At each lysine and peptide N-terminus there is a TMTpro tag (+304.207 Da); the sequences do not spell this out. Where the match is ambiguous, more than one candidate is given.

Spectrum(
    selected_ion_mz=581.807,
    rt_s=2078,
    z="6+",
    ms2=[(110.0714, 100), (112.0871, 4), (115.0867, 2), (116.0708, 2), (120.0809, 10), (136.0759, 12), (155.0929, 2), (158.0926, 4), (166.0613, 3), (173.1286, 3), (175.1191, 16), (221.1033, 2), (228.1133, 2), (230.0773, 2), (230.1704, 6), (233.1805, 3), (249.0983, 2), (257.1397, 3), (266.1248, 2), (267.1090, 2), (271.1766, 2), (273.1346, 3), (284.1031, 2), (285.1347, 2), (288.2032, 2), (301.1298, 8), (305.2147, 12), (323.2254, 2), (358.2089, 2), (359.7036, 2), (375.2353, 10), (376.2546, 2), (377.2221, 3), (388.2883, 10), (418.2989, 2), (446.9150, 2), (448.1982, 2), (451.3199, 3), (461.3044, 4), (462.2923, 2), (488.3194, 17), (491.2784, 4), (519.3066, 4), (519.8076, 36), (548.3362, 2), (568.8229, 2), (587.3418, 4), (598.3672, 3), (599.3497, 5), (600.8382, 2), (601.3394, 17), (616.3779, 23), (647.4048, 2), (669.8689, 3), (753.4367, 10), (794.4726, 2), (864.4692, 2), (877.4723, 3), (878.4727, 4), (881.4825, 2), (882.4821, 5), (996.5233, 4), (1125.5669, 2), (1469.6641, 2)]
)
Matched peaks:
y1: 175.1191
y2: 288.2032
y3: 375.2353
y4: 488.3194
y5: 616.3779
y6: 753.4367
y6++: 377.2221
y7: 882.4821
y8: 996.5233
y9: 1125.5669
y12: 1469.6641
b1: 376.2546
b2: 491.2784
b3++: 462.2923
b4++: 519.8076
b5++: 601.3394
b6++: 669.8689
b6+++: 446.9150
y1-NH3: 158.0926
y2-NH3: 271.1766
y3-NH3: 358.2089
y5-H2O: 598.3672
y5-NH3: 599.3497
y7-H2O: 864.4692
int. DN: 230.0773
int. EH-H2O: 249.0983
int. HF-CO: 257.1397
int. HQ: 266.1248
int. EH: 267.1090
int. YH-CO: 273.1346
int. HF: 285.1347
int. YH: 301.1298
int. YHF: 448.1982
int. DK: 548.3362
int. KVD: 647.4048
int. FKVD: 794.4726
immonium H: 110.0714
immonium R-NH3: 112.0871
immonium F: 120.0809
immonium Y: 136.0759
tag ion: 305.2147
ID: ADKDYHFKVDNDENEHQLSLR
Certainty: very high, 99%
Could also be: none
Modifications: only the fixed ones
Formula: C134[13C]21H240N36[15N]6O48
Intensity explained: 83%
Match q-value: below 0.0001
Protein's organism: Homo sapiens
Neutral mass: 3484.798 Da
Order taken from the database: F7-V9, D10-D12

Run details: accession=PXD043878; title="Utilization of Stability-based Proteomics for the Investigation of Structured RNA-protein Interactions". The sample is from Homo sapiens. Recorded for this sample: strain: LNCaP; material: nuclear lysate. Protein cleavage by trypsin. Run on Orbitrap Exploris 480, fragmented with HCD.